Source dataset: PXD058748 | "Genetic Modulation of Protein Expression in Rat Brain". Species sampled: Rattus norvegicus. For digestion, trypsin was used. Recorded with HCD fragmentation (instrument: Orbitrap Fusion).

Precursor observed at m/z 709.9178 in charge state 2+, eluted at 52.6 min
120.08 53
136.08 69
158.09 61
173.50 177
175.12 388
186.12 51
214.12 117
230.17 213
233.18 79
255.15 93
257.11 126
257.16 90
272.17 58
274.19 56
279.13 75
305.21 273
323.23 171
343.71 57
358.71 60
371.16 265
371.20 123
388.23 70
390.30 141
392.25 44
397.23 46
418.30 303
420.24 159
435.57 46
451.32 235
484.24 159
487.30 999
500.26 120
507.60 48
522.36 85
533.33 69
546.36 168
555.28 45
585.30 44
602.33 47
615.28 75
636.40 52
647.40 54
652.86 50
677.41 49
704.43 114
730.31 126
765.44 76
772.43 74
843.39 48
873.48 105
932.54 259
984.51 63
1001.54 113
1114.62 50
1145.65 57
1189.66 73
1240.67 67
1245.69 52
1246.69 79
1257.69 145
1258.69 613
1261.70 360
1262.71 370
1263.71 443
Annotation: 175.12 is y1 +R | 274.19 is y2 +V | 388.23 is y3 +N | 487.30 is y4 +V | 602.33 is y5 +D | 772.43 is y7 +GL | 873.48 is y8 +T | 1001.54 is y9 +Q | 418.30 is b1 +[TMTpro]-L | 546.36 is b2 +Q | 647.40 is b3 +T | 704.43 is b4 +G | 932.54 is b6 +LD | 1145.65 is b8 +VN | 158.09 is y1-NH3 | 257.16 is y2-NH3 | 371.20 is y3-NH3 | 585.30 is y5-NH3 | 984.51 is y9-NH3 | 390.30 is a1 | 305.21 is cleaved tag
Proposed peptides:
#1 [TMTpro]-LQTGLDVNVR 99%
Chemical formula: C55[13C]7H108N16[15N]2O19
Monoisotopic mass: 1417.8214 Da
Precursor mass error: -0.2 ppm
Matched intensity: 40%
Bond coverage: 9 of 9
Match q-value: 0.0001
Protein: Ubiquitin carboxyl-terminal hydrolase (Mindy2, A0ABK0M6W4)
Residues: 309-318
Neutral mass: 1417.821 Da
Order taken from the database: none